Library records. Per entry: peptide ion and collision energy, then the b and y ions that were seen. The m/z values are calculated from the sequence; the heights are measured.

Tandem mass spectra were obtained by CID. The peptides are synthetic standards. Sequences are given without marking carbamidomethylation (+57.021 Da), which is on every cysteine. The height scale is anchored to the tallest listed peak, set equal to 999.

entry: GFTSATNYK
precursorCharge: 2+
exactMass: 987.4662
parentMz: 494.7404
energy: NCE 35
peak_mz: [147.113,205.097,298.656,306.145,310.176,342.172,392.695,393.177,424.219,464.214,466.230,525.267,565.262,596.304,679.305,683.336,784.384,842.368]
y: [5,288,2,399,90,1,542,542,187,325,18,539,99,345,56,672,999,38]
annotation: ["y1","b2","y5(2+)","b3","y2","y6(2+)","y7(2+)","b4","y3","b5","y8(2+)","y4","b6","y5","b7","y6","y7","b8"]

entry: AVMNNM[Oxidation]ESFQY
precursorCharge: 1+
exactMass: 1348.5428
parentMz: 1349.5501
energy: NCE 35
peak_mz: [416.196,457.208,530.239,544.240,673.283,677.275,806.317,820.318,893.349,934.361,1040.418,1048.404,1168.476,1179.445,1278.513]
y: [13,9,33,34,42,116,192,94,184,165,464,157,999,364,11]
annotation: ["b4","y3","b5","y4","y5","b6","b7","y6","b8","y7","b9","y8","b10","y9","y10"]

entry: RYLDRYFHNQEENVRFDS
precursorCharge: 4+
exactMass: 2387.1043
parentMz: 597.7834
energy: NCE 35
peak_mz: [217.132,221.077,235.466,289.821,312.161,320.172,338.843,352.696,368.145,369.182,384.530,422.544,433.256,434.227,465.230,498.225,507.895,508.244,524.246,548.283,551.259,589.273,614.284,619.276,622.296,623.315,633.312,674.329,687.805,690.321,697.342,704.384,723.352,737.358,744.675,761.339,761.695,761.863,826.384,866.400,867.447,883.406,920.922,932.940,978.435,995.443,1010.990,1014.516,1116.509,1123.501,1237.544]
y: [5,11,4,1,2,11,4,44,20,19,34,427,11,27,999,14,402,402,223,171,569,679,108,60,49,174,407,149,12,14,195,12,47,361,32,20,581,581,76,363,168,101,1,2,44,232,1,1,1,13,2]
annotation: ["b3(2+)","y2","b5(3+)","b6(3+)","y5(2+)","b2","b7(3+)","b5(2+)","y3","y6(2+)","b8(3+)","b9(3+)","b3","b6(2+)","b10(3+)","y8(2+)","y12(3+)","b11(3+)","y4","b4","b12(3+)","b13(3+)","y14(3+)","y10(2+)","b14(3+)","y5","b9(2+)","b15(3+)","y11(2+)","y16(3+)","b10(2+)","b5","b16(3+)","y6","y17(3+)","y12(2+)","b17(3+)","b11(2+)","b12(2+)","y7","b6","b13(2+)","y14(2+)","b14(2+)","y15(2+)","y8","b15(2+)","b7","y17(2+)","y9","y10"]

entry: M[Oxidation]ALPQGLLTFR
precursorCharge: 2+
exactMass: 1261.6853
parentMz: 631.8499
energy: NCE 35
peak_mz: [219.080,322.187,325.205,332.164,423.235,429.217,466.272,522.814,536.319,557.275,558.332,614.297,649.403,706.425,727.381,834.483,840.465,931.536,941.512,1044.620,1088.581,1115.657]
y: [104,20,1,290,61,3,76,81,105,14,7,29,12,42,81,15,50,999,21,45,12,3]
annotation: ["b2","y2","y5(2+)","b3","y3","b4","y8(2+)","y9(2+)","y4","b5","y10(2+)","b6","y5","y6","b7","y7","b8","y8","b9","y9","b10","y10"]

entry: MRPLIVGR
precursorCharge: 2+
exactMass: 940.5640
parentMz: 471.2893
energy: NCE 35
peak_mz: [175.119,222.650,232.140,279.192,288.149,306.189,327.719,331.209,355.723,384.233,385.202,405.769,444.293,498.286,557.377,611.370,654.430,710.438,767.460,810.531]
y: [51,1,16,2,264,4,55,42,8,13,10,52,88,24,39,93,999,85,86,2]
annotation: ["y1","y4(2+)","y2","y5(2+)","b2","b5(2+)","y6(2+)","y3","b6(2+)","b7(2+)","b3","y7(2+)","y4","b4","y5","b5","y6","b6","b7","y7"]

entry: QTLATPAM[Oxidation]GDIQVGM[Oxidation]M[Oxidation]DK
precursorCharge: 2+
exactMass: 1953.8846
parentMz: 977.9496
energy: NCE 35
peak_mz: [343.198,409.175,414.235,515.282,556.211,612.335,613.232,636.767,672.286,683.372,712.300,720.812,771.336,806.854,830.408,840.359,863.396,887.429,913.920,953.443,1002.456,1068.470,1115.540,1125.491,1243.599,1272.527,1342.667,1343.564,1399.689,1440.617,1541.664,1546.724,1612.702,1693.759,1725.786,1808.786,1826.833]
y: [14,20,35,90,16,4,282,5,11,12,182,527,293,45,20,153,118,13,37,115,27,43,40,155,48,91,77,69,6,999,166,7,57,2,7,7,1]
annotation: ["b3","y3","b4","b5","y4","b6","y5","y11(2+)","y12(2+)","b7","y6","y13(2+)","y14(2+)","y15(2+)","b8","y7","y16(2+)","b9","y17(2+)","y8","b10","y9","b11","y10","b12","y11","b13","y12","b14","y13","y14","b15","y15","b16","y16","b17","y17"]

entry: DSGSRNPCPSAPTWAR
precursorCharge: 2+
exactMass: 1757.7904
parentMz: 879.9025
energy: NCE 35
peak_mz: [246.156,260.088,347.120,432.235,443.233,486.204,503.221,523.248,533.283,565.238,571.774,613.765,617.264,628.796,630.336,664.288,701.373,706.846,714.317,750.362,757.328,778.873,788.405,792.847,822.389,874.347,885.458,971.400,1045.488,1058.432,1129.469,1142.541,1226.522,1256.584,1327.570,1412.685,1513.649,1556.739,1584.686,1643.771]
y: [1,1,2,10,2,7,20,1,3,5,5,21,39,5,59,1,33,5,15,15,3,18,16,32,999,11,37,3,10,14,44,161,2,63,4,1,9,10,25,1]
annotation: ["y2","b3","b4","y3","y8(2+)","b9(2+)","b5","y9(2+)","y4","b11(2+)","y10(2+)","b12(2+)","b6","y11(2+)","y5","b13(2+)","y6","y12(2+)","b7","y13(2+)","b14(2+)","y14(2+)","y7","b15(2+)","y15(2+)","b8","y8","b9","y9","b10","b11","y10","b12","y11","b13","y12","b14","y14","b15","y15"]

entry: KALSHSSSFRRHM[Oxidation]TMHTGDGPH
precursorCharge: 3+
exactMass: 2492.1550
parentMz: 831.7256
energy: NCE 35
peak_mz: [253.130,292.127,310.151,313.223,400.255,425.178,476.701,482.199,537.314,551.294,583.247,618.748,629.344,697.874,720.306,771.391,774.849,798.410,848.383,851.346,887.435,891.899,935.415,945.479,955.965,978.931,1006.489,1047.461,1090.977,1092.513,1099.430,1101.580,1121.024,1147.519,1169.550,1183.037]
y: [9,29,151,5,3,13,7,24,7,7,44,13,23,13,11,9,4,279,4,20,12,5,4,4,63,21,34,66,59,999,18,14,122,43,21,22]
annotation: ["y2","y6(2+)","y3","b3","b4","y4","y9(2+)","y5","b5","b10(2+)","y6","y11(2+)","b11(2+)","b12(2+)","y7","b13(2+)","y13(2+)","b8","y14(2+)","y8","b15(2+)","y15(2+)","y16(2+)","b9","b16(2+)","y17(2+)","b17(2+)","y18(2+)","y19(2+)","b19(2+)","y10","b10","b20(2+)","y20(2+)","b21(2+)","y21(2+)"]

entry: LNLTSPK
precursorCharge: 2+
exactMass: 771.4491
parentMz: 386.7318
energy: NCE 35
peak_mz: [147.113,228.134,244.166,273.168,330.190,331.198,341.218,432.245,442.266,529.298,545.329,626.351,659.372]
y: [12,563,50,8,10,191,177,431,40,10,999,5,222]
annotation: ["y1","b2","y2","y5(2+)","y6(2+)","y3","b3","y4","b4","b5","y5","b6","y6"]

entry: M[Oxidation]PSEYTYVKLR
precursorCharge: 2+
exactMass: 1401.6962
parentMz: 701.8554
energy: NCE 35
peak_mz: [245.095,288.203,332.127,339.719,390.242,416.298,461.170,471.774,515.366,536.295,558.258,614.800,624.233,628.338,678.430,725.281,779.477,888.344,942.541,987.413,1071.583,1115.508,1158.615,1228.592,1255.668]
y: [168,169,48,16,39,430,129,207,418,63,18,11,132,475,550,65,836,47,999,105,646,27,474,73,147]
annotation: ["b2","y2","b3","y5(2+)","y6(2+)","y3","b4","y7(2+)","y4","y8(2+)","b9(2+)","b10(2+)","b5","y10(2+)","y5","b6","y6","b7","y7","b8","y8","b9","y9","b10","y10"]

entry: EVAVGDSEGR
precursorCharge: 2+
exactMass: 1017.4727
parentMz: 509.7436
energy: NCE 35
peak_mz: [175.119,229.118,232.140,282.125,300.155,310.635,360.170,361.183,395.688,399.224,445.222,448.215,456.245,563.242,571.272,620.263,658.304,719.332,787.347,790.369,844.368,889.437]
y: [3,47,28,70,54,1,61,29,108,90,5,95,13,79,8,999,4,146,7,189,2,1]
annotation: ["y1","b2","y2","y5(2+)","b3","y6(2+)","y7(2+)","y3","y8(2+)","b4","y9(2+)","y4","b5","y5","b6","y6","b7","y7","b8","y8","b9","y9"]